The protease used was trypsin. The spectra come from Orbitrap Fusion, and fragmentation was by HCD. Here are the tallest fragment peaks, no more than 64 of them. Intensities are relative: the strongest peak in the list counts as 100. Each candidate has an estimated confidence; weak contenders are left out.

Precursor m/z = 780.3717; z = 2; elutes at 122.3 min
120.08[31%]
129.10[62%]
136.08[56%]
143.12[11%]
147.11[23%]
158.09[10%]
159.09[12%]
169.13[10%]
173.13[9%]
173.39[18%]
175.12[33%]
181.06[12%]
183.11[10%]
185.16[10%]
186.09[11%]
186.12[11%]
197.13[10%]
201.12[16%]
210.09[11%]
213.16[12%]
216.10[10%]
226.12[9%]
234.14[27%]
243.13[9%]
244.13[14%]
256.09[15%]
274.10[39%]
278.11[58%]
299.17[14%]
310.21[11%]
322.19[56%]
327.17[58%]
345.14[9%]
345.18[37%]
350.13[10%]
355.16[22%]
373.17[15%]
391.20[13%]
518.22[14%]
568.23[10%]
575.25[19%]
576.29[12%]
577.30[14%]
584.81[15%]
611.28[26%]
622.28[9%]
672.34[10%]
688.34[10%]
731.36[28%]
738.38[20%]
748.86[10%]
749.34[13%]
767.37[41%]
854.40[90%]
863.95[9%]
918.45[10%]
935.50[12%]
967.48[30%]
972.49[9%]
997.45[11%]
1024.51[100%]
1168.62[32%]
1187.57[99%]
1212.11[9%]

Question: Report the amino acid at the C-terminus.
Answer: Arginine, written R.

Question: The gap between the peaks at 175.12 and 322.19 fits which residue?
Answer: The residue mass of phenylalanine (F) is 147.07, which matches the gap of 147.07.

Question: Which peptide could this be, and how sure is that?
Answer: ESGVYGLSGVSSDFR, probability 99%

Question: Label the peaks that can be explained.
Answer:
y10: 1024.51
y11: 1187.57
y8: 854.40
y2: 322.19
imm Y: 136.08
y7: 767.37
b3: 274.10
a4: 345.18
y1: 175.12
imm F: 120.08
y9: 967.48
y5: 611.28
b4-H2O: 355.16
b6-H2O: 575.25
int(LS): 201.12
b3-H2O: 256.09
b4: 373.17
b5-H2O: 518.22
int(SGV): 244.13
b7-H2O: 688.34
int(LS-H2O): 183.11
int(SDF): 350.13
y13^2+: 672.34
y1-NH3: 158.09
int(LS-CO): 173.13
int(SGV-H2O): 226.12